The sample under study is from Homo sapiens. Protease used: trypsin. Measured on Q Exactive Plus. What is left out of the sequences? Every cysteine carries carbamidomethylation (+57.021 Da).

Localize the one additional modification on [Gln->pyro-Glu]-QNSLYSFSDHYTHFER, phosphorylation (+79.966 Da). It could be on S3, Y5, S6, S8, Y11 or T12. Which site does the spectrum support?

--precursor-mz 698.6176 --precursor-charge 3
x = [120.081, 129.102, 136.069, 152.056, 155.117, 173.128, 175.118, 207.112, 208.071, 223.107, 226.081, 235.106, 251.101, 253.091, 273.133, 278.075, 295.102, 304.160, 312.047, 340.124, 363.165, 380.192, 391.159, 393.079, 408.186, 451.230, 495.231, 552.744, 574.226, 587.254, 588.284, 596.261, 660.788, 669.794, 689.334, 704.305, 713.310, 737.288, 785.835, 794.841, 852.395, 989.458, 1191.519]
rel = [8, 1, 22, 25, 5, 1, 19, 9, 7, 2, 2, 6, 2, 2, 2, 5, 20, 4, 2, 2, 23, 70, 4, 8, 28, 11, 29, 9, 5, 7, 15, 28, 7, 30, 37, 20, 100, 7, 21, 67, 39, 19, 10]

Ion evidence (b3 at 393.079 and y12^2 at 794.841) fits S3, not Y5. A modification at S3 accounts for b3 at 393.079, y11^2 at 713.310 and y12^2 at 794.841, whereas one at S6 does not. For y10^2 at 669.794, y11^2 at 713.310 and y12^2 at 794.841, S3 gives a match and placement on S8 gives none. The peptide is [Gln->pyro-Glu]-QNS[Phospho]LYSFSDHYTHFER; the site is S3.

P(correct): 0.99
Matched peaks:
* 120.081 = Imm-F
* 175.118 = y1
* 207.112 = internal-SF-28
* 208.071 = b2-18
* 223.107 = internal-YS-28
* 226.081 = b2
* 235.106 = internal-SF
* 251.101 = internal-YS
* 253.091 = internal-DH
* 295.102 = b3-98
* 304.160 = y2
* 340.124 = internal-SDH
* 393.079 = b3
* 408.186 = b4-98
* 451.230 = y3
* 495.231 = y7^2
* 552.744 = y8^2
* 587.254 = y9-18^2
* 588.284 = y4
* 596.261 = y9^2
* 660.788 = y10-18^2
* 669.794 = y10^2
* 689.334 = y5
* 704.305 = y11-18^2
* 713.310 = y11^2
* 785.835 = y12-18^2
* 794.841 = y12^2
* 852.395 = y6
* 989.458 = y7
* 1191.519 = y9